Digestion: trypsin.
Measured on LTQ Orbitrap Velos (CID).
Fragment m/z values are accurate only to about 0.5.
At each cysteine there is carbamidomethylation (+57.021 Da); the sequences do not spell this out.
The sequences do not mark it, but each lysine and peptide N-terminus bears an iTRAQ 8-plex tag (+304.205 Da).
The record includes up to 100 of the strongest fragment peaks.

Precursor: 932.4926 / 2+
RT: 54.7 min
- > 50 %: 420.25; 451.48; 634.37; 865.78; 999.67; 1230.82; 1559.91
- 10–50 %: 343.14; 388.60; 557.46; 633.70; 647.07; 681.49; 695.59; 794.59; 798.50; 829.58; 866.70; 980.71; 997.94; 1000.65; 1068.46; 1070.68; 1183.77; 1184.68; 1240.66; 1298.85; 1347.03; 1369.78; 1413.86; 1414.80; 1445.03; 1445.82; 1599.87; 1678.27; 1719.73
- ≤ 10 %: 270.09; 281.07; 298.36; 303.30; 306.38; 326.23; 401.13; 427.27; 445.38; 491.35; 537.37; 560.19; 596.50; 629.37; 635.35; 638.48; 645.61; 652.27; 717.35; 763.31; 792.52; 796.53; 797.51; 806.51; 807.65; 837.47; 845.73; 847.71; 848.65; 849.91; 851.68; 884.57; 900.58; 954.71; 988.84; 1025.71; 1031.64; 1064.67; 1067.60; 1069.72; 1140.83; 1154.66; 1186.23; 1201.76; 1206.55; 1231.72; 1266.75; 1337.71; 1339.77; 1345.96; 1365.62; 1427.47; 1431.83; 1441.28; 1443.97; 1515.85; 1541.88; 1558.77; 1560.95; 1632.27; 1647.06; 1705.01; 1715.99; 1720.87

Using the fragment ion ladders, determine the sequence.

For the precursor at m/z 932.4926 in charge state 2+, the neutral mass is 1862.971 Da.

The y ions, taken from the C-terminus, build up from water plus a proton (19.018):
y1 451.48: +432.46 = K(+304.21)
y3 681.49: +230.01 = a mass that would fit D + D, or E + T, or M + V
y4 794.59: +113.10 = L/I
y5 865.78: +71.19 = A
y6 980.71: +114.93 = D
y7 1067.60: +86.89 = S
y8 1230.82: +163.22 = Y
y9 1345.96: +115.14 = D
y10 1445.03: +99.07 = V
Gap between the last y ion and the whole peptide (MH+): 418.95 = D with the terminal +304.21

The b-ion series, read from the N-terminus, with a start of 1.007 (one proton):
b1 420.25: +419.24 = D with the terminal +304.21
b3 634.37: +214.12 = a mass that would fit D + V, or L/I + T
b4 797.51: +163.14 = Y
b5 884.57: +87.06 = S
b6 999.67: +115.10 = D
b7 1070.68: +71.01 = A
b8 1183.77: +113.09 = L/I
b10 1413.86: +230.09 = a mass that would fit D + D, or E + T, or M + V
The gap from the last b ion to the whole peptide (MH+, less water) is 432.11, which corresponds to K(+304.21)

From these steps alone: DVDYSDAL[gap 230.09]K. L stands for leucine or isoleucine, which have the same mass.

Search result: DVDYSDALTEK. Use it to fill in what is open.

230.09 Da is TE, whose residues add up to 230.090.
Its calculated mass is 1862.972 Da, and the precursor gives 1862.971.

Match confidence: 0.99
Labelled peaks:
y8: 1230.82
b1: 420.25
b6: 999.67
b3: 634.37
y5: 865.78
y1: 451.48
y10: 1445.03
b8: 1183.77
y3: 681.49
b7: 1070.68
y5 isotope: 866.70
b6 isotope: 1000.65
b10: 1413.86
y4: 794.59
b8 isotope: 1184.68
y6: 980.71
b10 isotope: 1414.80
b3 isotope: 635.35
y9: 1345.96
y7: 1067.60
b5: 884.57
y8 isotope: 1231.72
b9-H2O: 1266.75
y5-H2O: 847.71
b4: 797.51